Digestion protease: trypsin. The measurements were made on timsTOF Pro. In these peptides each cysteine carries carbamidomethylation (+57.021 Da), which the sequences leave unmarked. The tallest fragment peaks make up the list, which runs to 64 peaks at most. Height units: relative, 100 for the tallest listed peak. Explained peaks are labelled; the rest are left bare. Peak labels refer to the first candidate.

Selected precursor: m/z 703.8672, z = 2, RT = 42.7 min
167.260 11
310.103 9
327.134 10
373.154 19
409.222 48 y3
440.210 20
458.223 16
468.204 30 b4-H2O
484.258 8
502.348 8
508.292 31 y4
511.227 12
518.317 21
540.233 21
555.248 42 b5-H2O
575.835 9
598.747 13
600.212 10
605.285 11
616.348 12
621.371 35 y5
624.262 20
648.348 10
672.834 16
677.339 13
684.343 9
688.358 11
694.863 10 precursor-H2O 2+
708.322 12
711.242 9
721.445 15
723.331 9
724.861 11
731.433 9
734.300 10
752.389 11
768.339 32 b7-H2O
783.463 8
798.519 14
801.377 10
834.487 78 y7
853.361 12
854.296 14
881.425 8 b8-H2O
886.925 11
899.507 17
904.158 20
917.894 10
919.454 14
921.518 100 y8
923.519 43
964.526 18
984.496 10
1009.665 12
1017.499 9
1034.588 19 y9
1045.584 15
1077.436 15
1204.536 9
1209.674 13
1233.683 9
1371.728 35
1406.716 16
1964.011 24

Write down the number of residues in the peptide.
The peptide is 12 residues long.

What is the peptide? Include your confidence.
EENLSNVLVFSR, 99%

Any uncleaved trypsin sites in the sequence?
No missed cleavages.

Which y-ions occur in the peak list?
y3, y4, y5, y7, y8 and y9.

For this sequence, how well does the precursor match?
Compared with the calculated m/z (703.8673), the error amounts to -0.2 ppm.